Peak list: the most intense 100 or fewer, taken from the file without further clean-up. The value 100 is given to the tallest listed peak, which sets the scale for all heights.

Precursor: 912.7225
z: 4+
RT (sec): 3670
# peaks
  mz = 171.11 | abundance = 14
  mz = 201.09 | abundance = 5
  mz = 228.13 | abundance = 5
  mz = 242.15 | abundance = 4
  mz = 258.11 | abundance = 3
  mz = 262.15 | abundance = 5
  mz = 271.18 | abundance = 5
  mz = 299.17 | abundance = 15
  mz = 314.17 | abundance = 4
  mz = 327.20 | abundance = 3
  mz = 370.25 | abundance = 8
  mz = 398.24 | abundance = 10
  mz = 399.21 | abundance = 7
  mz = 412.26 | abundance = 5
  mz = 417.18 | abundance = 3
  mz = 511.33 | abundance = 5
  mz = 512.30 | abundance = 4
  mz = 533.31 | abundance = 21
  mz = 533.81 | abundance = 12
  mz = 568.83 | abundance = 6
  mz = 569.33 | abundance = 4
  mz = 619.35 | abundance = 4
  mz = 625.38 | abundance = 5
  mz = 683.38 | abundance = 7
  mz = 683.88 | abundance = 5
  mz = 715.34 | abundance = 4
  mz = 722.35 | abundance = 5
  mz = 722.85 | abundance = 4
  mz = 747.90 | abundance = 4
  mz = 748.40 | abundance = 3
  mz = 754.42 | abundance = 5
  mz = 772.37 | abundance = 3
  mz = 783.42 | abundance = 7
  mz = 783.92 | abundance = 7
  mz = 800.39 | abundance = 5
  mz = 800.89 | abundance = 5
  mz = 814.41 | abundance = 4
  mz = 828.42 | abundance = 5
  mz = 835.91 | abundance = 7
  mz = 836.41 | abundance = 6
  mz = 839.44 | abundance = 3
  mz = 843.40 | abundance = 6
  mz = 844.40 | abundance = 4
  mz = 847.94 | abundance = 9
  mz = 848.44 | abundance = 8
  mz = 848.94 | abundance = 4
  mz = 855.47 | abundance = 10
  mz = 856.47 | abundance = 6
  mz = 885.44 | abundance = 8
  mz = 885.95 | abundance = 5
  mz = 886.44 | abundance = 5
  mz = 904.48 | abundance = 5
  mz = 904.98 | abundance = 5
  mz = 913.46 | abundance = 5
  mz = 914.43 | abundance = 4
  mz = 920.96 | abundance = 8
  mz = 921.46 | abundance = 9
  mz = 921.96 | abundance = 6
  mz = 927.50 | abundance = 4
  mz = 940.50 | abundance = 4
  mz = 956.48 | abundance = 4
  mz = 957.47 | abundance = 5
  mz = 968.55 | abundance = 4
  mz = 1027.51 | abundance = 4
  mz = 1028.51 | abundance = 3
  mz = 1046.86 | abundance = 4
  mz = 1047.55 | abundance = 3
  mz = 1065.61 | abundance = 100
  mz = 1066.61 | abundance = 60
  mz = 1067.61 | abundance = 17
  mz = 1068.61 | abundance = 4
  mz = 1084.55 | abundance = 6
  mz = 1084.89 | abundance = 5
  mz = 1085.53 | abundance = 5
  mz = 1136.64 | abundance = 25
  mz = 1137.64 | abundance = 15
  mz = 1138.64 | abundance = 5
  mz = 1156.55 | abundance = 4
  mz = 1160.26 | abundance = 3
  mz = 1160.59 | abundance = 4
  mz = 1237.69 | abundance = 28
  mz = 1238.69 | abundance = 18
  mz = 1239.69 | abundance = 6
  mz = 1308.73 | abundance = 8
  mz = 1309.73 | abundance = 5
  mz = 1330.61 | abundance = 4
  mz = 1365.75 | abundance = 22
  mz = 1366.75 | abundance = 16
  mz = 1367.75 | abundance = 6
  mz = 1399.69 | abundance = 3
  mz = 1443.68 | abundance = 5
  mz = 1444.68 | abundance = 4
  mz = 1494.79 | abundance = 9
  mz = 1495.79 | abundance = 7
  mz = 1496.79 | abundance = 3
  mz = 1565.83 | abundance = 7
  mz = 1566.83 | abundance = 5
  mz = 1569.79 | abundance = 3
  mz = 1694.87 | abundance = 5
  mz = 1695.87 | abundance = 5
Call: VAAGVLC[+71.0371]ELAQDKEAAEAIEAEGATAPLTELLHSR
Certainty: 70%
Alternative assignments: none of these (30%)
Fragment matches:
b2	171.11
internal EA	201.09
internal AGV	228.13
b3	242.15
internal AEG	258.11
y2	262.15
a4	271.18
b4	299.17
internal ELA	314.17
a5	370.25
b5	398.24
y3	399.21
internal LC[+71.0371]E	417.18
b6	511.33
y4	512.30
y9^2	533.31
y9^2 13C	533.81
y10^2	568.83
y10^2 13C	569.33
y11^2	619.35
y5	625.38
y13^2	683.38
y13^2 13C	683.88
y14^2	747.90
y14^2 13C	748.40
y6	754.42
y15^2	783.42
y15^2 13C	783.92
b8	814.41
y16^2	847.94
y16^2 13C	848.44
y16^2 13C2	848.94
y7	855.47
y7 13C	856.47
b17^2	885.44
b17^2 13C	885.95
b17^2 13C2	886.44
y17^2	904.48
y17^2 13C	904.98
b18^2	920.96
b18^2 13C	921.46
b18^2 13C2	921.96
b9	927.50
y8	968.55
y9	1065.61
y9 13C	1066.61
y9 13C2	1067.61
y9 13C3	1068.61
y10	1136.64
y10 13C	1137.64
y10 13C2	1138.64
y11	1237.69
y11 13C	1238.69
y11 13C2	1239.69
y12	1308.73
y12 13C	1309.73
y13	1365.75
y13 13C	1366.75
y13 13C2	1367.75
y14	1494.79
y14 13C	1495.79
y14 13C2	1496.79
y15	1565.83
y15 13C	1566.83
b15	1569.79
y16	1694.87
y16 13C	1695.87

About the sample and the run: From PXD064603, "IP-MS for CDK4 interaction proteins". The sample was taken from Homo sapiens. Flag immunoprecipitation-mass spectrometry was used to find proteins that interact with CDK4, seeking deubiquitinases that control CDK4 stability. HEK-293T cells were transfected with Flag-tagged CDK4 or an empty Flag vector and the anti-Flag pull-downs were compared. HEK-293T cells transfected with Flag-CDK4 or Flag empty vector for 48 h, NP-40 lysis, Flag M2-agarose immunoprecipitation, SDS-PAGE, in-gel digestion; Orbitrap Fusion Lumos LC-MS/MS. Enzymatic digestion was performed using trypsin. Mass spectrometer: Orbitrap Fusion Lumos. Fragmentation method: HCD.